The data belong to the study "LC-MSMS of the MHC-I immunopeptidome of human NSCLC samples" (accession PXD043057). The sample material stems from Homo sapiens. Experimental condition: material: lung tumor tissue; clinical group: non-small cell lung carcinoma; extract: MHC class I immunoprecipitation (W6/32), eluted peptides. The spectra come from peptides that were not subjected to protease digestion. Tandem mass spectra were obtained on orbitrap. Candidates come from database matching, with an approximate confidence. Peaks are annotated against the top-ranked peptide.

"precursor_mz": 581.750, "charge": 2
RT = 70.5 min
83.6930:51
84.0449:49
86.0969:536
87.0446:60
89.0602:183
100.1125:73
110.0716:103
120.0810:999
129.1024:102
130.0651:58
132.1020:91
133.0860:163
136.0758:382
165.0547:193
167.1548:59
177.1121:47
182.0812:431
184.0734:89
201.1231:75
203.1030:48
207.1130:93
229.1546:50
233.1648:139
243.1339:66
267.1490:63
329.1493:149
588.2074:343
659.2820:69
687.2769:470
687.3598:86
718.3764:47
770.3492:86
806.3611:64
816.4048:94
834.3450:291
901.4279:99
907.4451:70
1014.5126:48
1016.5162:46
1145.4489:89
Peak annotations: 182.0812 y1 +Y | 329.1493 y2 +F | 588.2074 b5 | 687.2769 b6 +V | 834.3450 b7 +F | 770.3492 b7-CH4SO | 659.2820 a6 | 110.0716 immonium H | 120.0810 immonium F | 136.0758 immonium Y
First choice: HSDTM(ox)VFFY (very high, 98%)
Modified residues: oxidation on M5
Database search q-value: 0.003
Protein: Solute carrier family 53 member 1 (XPR1, Q9UBH6)
Location: 504-512
Protein's organism: Homo sapiens
Residues the ladder does not order: H1-M5